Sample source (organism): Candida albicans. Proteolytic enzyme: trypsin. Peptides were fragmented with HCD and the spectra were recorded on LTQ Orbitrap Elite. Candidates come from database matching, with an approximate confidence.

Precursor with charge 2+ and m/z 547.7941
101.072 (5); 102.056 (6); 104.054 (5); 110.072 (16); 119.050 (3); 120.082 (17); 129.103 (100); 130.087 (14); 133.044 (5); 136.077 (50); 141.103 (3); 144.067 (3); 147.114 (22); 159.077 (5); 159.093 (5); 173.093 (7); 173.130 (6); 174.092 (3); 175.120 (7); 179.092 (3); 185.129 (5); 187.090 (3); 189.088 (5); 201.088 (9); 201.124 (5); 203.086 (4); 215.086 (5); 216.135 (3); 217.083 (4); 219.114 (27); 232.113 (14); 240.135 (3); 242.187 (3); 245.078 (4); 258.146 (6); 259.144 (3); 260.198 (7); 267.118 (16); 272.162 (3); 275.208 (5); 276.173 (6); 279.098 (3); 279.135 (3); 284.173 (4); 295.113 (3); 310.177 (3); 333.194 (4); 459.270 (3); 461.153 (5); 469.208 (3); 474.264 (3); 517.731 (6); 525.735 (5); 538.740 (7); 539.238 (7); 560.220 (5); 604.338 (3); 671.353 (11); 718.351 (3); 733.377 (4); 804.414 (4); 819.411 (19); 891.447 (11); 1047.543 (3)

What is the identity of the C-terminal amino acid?
Lysine (K)

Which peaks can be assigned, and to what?
imm. E 102.06, imm. F 120.08, y1-H2O 129.10, y1-NH3 130.09, y1 147.11, y2-H2O 242.19, b2-NH3 259.14, y2 260.20, b2 276.17, y8²⁺ 474.26, y7 819.41

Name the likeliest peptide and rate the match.
FKTDDEVIK (confidence 0.99)
Likely also present: YMAETGVSAEEAEKK, charge 3, m/z 548.26; its peaks: y2 275.21, b2 295.11, y6 733.38, y7 804.41, y8 891.45, y10 1047.54